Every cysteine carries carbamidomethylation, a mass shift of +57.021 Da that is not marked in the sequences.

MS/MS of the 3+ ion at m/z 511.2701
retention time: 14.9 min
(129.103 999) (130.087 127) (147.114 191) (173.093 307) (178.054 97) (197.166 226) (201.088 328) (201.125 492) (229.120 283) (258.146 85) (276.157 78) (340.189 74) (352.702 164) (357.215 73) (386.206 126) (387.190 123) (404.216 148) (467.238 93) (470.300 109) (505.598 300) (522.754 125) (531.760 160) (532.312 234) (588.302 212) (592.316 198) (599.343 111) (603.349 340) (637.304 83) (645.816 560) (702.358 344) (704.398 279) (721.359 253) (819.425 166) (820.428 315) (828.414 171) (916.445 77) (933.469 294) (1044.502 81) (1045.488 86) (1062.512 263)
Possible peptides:
* KIDIENDTAKQEK | 99%
Calculated monoisotopic mass: 1530.7890 Da
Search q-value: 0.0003
Protein's organism: Kuenenia stuttgartiensis
Residues whose order the peaks leave open: none
Peaks accounted for:
129.103,y1-H2O
130.087,y1-NH3
147.114,y1
173.093,int(TA)
201.125,int(ID-CO)
229.120,int(ID)
258.146,y2-H2O
276.157,y2
340.189,b3-NH3
352.702,y6²⁺
357.215,b3
386.206,y3-H2O
387.190,y3-NH3
404.216,y3
467.238,y8²⁺
470.300,b4
505.598,parent-NH3³⁺
522.754,y9-H2O²⁺
531.760,y9²⁺
532.312,y4
588.302,y10²⁺
599.343,b5
603.349,y5
637.304,y11-NH3²⁺
645.816,y11²⁺
702.358,y12²⁺
704.398,y6
819.425,y7
828.414,b7
916.445,y8-NH3
933.469,y8
1044.502,y9-H2O
1045.488,y9-NH3
1062.512,y9

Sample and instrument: Source organism: Candidatus Kuenenia stuttgartensis. Conditions of this sample: run type: fraction series; strain: CSTR1; material: cell extract; extract: size exclusion fraction F3 (0.5 mL); fraction: F3. Protease for the digest: trypsin. The peptide ions were fragmented by HCD; the mass spectrometer was Orbitrap Fusion.